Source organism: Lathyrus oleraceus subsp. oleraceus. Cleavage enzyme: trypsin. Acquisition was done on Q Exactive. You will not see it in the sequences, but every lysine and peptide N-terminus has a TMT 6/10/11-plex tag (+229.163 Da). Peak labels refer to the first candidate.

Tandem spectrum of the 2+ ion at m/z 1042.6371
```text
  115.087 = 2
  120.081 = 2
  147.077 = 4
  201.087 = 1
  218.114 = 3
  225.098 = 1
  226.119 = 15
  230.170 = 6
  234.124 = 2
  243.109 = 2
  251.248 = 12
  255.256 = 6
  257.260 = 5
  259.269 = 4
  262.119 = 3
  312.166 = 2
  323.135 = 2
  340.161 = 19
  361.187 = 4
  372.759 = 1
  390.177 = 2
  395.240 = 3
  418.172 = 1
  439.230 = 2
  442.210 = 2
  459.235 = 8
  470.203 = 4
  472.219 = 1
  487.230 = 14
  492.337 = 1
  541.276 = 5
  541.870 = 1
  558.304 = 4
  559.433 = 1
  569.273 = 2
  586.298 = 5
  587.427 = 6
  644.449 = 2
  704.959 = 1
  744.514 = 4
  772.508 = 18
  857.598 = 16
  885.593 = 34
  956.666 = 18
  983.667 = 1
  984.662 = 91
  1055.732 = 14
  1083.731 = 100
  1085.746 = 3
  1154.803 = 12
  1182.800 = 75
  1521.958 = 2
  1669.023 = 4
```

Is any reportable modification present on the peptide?
No reportable modification.

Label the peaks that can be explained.
y1 (147.08); y2 (218.11); b1 (587.43); b2 (644.45); b3 (772.51); b4 (885.59); b5 (984.66); b6 (1083.73); b7 (1182.80); b10 (1521.96); b11 (1669.02); y2-NH3 (201.09); a1 (559.43); a3 (744.51); a4 (857.60); a5 (956.67); a6 (1055.73); a7 (1154.80); int. PQ (226.12); int. NF-CO (234.12); int. QN (243.11); int. NF (262.12); int. PQN (340.16); int. NFV (361.19); int. QNF (390.18); int. VPQN (439.23); int. PQNF (487.23); int. PQNFV (586.30); Imm-F (120.08); cleaved tag (230.17)

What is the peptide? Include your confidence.
KGQLVVVPQNFVVAQ
How sure: 99%

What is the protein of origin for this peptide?
Cupin type-1 domain-containing protein (KIW84_063801, A0A9D4W9W0, Pisum sativum), residues 487 to 501.

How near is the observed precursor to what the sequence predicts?
+1.8 ppm, based on a calculated m/z of 1042.6352.